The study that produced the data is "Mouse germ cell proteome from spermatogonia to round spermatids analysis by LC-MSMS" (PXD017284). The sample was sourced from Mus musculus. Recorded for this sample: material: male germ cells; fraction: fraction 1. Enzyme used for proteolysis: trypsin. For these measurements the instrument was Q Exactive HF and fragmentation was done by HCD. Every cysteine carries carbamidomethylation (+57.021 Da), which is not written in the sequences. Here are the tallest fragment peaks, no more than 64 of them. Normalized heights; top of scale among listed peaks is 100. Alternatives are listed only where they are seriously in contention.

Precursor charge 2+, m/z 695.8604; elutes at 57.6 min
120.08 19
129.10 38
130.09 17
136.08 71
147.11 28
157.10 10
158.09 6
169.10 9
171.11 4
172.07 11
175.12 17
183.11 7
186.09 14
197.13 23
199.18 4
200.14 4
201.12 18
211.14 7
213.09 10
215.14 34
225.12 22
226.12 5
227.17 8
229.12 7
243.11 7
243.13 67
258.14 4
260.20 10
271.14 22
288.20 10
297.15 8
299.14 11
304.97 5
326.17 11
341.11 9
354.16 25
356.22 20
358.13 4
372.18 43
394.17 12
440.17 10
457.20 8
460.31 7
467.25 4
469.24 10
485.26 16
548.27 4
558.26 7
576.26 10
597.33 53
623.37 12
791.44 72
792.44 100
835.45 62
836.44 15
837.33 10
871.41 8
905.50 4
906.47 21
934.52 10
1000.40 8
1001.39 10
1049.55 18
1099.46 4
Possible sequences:
1. VGNADVPDYSLLK, probability 0.99
Molecular formula: C62H99N15O21
Backbone bonds with an ion: 9 of 12
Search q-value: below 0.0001
Species: Mus musculus
Measured neutral mass: 1389.706 Da
Order not fixed by the main ion series: V1-G2, P7-D8, S10-L11
Peak identities:
a2	129.10
y1-NH3	130.09
imm(Y)	136.08
y1	147.11
b2	157.10
int. GNA	243.11
y2	260.20
b3	271.14
int. GNAD	358.13
b5-NH3	440.17
b5	457.20
y4	460.31
int. PDYSL	576.26
y5	623.37
y7	835.45
y8	934.52
y9	1049.55